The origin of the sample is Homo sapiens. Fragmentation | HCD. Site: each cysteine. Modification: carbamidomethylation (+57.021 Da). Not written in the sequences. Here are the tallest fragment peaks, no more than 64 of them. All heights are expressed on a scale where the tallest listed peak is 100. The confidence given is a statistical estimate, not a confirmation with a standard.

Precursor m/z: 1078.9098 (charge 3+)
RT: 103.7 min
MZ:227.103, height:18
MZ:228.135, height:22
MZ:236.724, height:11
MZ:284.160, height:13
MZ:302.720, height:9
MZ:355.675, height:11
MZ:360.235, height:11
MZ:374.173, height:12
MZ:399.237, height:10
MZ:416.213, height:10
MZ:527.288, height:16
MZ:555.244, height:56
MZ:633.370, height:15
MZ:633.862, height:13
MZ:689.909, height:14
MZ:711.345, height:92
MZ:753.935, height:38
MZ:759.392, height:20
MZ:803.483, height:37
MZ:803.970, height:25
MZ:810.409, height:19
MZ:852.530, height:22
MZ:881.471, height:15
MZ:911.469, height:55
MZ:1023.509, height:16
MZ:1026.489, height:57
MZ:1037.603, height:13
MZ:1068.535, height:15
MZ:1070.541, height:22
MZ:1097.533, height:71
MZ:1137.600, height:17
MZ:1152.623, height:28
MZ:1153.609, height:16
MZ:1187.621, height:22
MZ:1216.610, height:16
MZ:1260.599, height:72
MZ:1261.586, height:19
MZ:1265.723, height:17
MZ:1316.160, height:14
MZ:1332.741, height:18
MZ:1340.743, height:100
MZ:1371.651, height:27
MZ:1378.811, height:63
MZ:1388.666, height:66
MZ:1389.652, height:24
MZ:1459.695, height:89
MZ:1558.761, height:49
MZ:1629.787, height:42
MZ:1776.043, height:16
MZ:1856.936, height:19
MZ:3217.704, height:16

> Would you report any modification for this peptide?
Nope.

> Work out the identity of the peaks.
y(4) 555.244, y(5) +R 711.345, y(6) +V 810.409, y(7) +T 911.469, y(8) +D 1026.489, y(9) +A 1097.533, y(10) +Y 1260.599, y(11) +Q 1388.666, y(12) +A 1459.695, y(13) +V 1558.761, y(14) +A 1629.787, y(16) +QV 1856.936, b(7) 852.530, b(9) +GQ 1037.603, b(10) +D 1152.623, b(11) +L 1265.723, b(11)++ 633.370, b(12) +I 1378.811, b(12)++ 689.909, b(13)++ +Q 753.935, b(14)++ +V 803.483, b(16) +AV 1776.043, b(24)++ 1340.743, b(21)-H2O++ 1153.609, int(PE) 227.103, int(QV) 228.135, int(PEF) 374.173, int(RLE) 399.237

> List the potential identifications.
1. VIQRLEIGQDLIQVAVAQYADTVRPEFY [0.99]

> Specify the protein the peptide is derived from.
Collagen alpha-3(VI) chain (COL6A3, P12111), residues 471 to 498.

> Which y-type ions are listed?
y4, y5, y6, y7, y8, y9, y10, y11, y12, y13, y14 and y16.

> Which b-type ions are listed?
b7, b9, b10, b11, b12, b13, b14, b16 and b24.